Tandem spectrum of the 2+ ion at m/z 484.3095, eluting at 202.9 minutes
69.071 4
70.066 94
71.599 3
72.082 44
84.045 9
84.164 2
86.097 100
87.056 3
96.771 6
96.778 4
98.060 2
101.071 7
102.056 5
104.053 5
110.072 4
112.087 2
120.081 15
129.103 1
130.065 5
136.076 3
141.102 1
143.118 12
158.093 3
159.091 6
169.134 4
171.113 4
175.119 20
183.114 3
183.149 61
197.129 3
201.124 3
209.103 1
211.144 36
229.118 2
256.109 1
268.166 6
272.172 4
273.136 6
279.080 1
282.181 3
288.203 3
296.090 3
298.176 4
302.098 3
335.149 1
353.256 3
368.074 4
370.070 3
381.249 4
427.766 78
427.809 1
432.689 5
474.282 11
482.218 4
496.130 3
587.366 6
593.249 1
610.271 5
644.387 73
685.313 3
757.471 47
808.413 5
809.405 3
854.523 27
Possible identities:
1. PLLGWLIR	0.50
2. LPLGWLIR	0.45
These differ by one swap of neighbours.
Precursor neutral mass: 966.604 Da
Fragment ions for the first candidate:
175.12,y1 +R
288.20,y2 +I
587.37,y4 +WL
644.39,y5 +G
757.47,y6 +L
211.14,b2 +PL
381.25,b4 +LG
158.09,y1-NH3
183.15,a2
353.26,a4
143.12,internal LG-CO
171.11,internal LG
70.07,imm(P)
86.10,imm(L/I)
112.09,imm(R-NH3)
159.09,imm(W)

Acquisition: Recorded for this sample: organism: Synechococcus; treatment: cyanophage infection. Digestion was done with trypsin. Mass spectrometer Q Exactive, fragmentation HCD.